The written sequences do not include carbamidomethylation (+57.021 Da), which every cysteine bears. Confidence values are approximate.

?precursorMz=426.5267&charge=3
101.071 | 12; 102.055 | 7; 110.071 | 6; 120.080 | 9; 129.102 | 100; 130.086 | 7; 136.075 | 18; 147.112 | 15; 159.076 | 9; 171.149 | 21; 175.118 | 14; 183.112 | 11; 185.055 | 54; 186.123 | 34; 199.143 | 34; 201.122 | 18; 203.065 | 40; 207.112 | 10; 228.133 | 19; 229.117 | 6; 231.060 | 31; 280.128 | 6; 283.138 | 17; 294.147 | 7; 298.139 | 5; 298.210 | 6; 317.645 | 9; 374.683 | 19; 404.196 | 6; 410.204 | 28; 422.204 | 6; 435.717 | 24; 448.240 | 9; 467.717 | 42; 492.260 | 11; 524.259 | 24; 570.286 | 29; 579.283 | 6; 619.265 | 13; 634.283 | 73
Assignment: DDLDGKPDQM[Oxidation]K
Confidence in the match: 99%
Close rivals: none
Mass error: -1.8 ppm
Intensity explained: 57%
Backbone bonds with an ion: 7 of 10
Measured neutral mass: 1276.558 Da
Ions assigned: 101.071 immonium Q; 129.102 y1-18; 130.086 y1-17; 147.112 y1; 203.065 a2; 231.060 b2; 294.147 y2; 317.645 y5^2; 404.196 y3-18; 410.204 y7^2; 422.204 y3; 435.717 y8-64^2; 467.717 y8^2; 492.260 y9-64^2; 524.259 y9^2; 570.286 y5-64; 634.283 y5

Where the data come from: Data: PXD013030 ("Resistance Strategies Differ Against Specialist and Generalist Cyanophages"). The sample: organism: Synechococcus; treatment: cyanophage infection. For digestion, trypsin was used. Which instrument and fragmentation? Q Exactive and HCD.